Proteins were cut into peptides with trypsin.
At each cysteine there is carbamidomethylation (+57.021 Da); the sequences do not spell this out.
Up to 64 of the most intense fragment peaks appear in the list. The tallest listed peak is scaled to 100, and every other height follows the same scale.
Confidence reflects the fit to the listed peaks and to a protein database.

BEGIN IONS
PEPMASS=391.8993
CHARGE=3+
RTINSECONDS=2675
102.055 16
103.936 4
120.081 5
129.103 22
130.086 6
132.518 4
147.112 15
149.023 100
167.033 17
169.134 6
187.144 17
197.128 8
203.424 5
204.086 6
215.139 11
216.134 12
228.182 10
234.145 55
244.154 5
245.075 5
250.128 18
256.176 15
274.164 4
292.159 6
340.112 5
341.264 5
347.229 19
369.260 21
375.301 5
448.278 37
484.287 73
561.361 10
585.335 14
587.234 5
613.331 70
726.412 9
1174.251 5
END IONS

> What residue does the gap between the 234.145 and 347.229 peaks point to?
gap=113.084; residue=leucine or isoleucine (L/I); residue mass=113.084

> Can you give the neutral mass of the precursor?
The neutral mass is 1172.676 Da, from (m/z − 1.00728) × 3.

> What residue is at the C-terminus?
Lysine, i.e. K.

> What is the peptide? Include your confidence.
RVLDELTLSK [very high, 99%]

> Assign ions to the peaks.
b4 (484.287), b5 (613.331), y2 (234.145), y4 (448.278), y1-18 (129.103), b3 (369.260), y3 (347.229), LT-28 internal (187.144), immonium E (102.055), b2 (256.176), y1 (147.112), a5 (585.335), y2-18 (216.134), LT internal (215.139), y5 (561.361), a2 (228.182), b6 (726.412), LT-18 internal (197.128), y1-17 (130.086), b2-17^2 (120.081), DE internal (245.075), a3 (341.264)

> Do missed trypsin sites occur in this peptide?
Cleavage did not occur after R1; the total is 1.

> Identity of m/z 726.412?
The m/z 726.412 peak is b6, meaning the first 6 residues (RVLDEL), charge 1+.